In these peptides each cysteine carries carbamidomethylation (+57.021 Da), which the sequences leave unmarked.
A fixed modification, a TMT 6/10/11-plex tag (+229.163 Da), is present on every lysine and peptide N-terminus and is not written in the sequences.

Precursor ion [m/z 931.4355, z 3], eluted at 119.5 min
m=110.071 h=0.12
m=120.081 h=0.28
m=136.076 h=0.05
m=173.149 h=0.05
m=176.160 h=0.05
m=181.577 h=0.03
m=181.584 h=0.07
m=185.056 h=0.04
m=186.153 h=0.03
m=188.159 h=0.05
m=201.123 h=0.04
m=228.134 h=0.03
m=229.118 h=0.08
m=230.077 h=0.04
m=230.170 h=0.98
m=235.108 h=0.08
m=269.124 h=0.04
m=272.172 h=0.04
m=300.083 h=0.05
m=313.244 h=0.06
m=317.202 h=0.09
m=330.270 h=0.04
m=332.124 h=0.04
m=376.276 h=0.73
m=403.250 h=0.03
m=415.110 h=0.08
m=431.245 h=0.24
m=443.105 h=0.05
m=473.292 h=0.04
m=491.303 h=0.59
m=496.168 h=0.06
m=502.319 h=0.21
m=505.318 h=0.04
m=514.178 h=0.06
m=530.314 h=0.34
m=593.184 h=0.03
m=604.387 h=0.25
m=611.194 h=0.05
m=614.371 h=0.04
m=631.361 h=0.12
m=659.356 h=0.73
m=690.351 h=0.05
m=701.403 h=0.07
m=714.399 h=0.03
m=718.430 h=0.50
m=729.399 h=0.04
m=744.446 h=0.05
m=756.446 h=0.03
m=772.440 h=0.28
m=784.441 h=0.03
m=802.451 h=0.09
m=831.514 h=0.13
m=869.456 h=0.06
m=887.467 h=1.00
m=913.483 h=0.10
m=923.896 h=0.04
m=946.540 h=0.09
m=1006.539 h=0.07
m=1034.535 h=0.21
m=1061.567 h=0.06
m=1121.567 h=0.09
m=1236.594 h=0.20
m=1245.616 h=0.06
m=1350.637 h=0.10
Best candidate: SNVELDFSDNVS(ph)DDDINIDK (prob. 99%)
Chemical formula: C109[13C]8H185N26[15N]2O48P; Mass error: +0.1 ppm; Share of listed intensity explained: 83%; Bonds covered: 17 of 19; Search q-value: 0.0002; From protein: Rhoptry protein (PF3D7_1466900, Q8IKG8); Protein positions: 12-31; Taxon: Plasmodium falciparum
What each peak is:
376.276 y1
491.303 y2
604.387 y3
718.430 y4
831.514 y5
946.540 y6
1061.567 y7
317.202 b1
431.245 b2
530.314 b3
659.356 b4
772.440 b5
887.467 b6
1034.535 b7
1121.567 b8
1236.594 b9
1350.637 b10
473.292 y2-H2O
701.403 y4-NH3
1245.616 y9-H3PO4
869.456 b6-H2O
403.250 a2
502.319 a3
631.361 a4
744.446 a5
1006.539 a7
201.123 VE-CO internal
228.134 IN internal
229.118 VE internal
230.077 DN internal
235.108 FS internal
120.081 F immonium
230.170 whole tag

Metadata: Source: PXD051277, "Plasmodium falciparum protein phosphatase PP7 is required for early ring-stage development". Taxon: Plasmodium falciparum 3D7. Conditions of this sample: strain: 3D7 DiCre PP7-HA:loxP; material: schizonts (saponin-lysed parasite pellet); medium: RPMI 1640 with Albumax II in human erythrocytes; extract: SMOAC phosphopeptide enrichment, basic reversed-phase fractionation; tmt channels: vehicle (DMSO) vs rapamycin-induced PP7 disruption, 5 each; fraction: fraction 4. Digestion enzyme: trypsin. The peptide ions were fragmented by HCD; the mass spectrometer was Orbitrap Eclipse.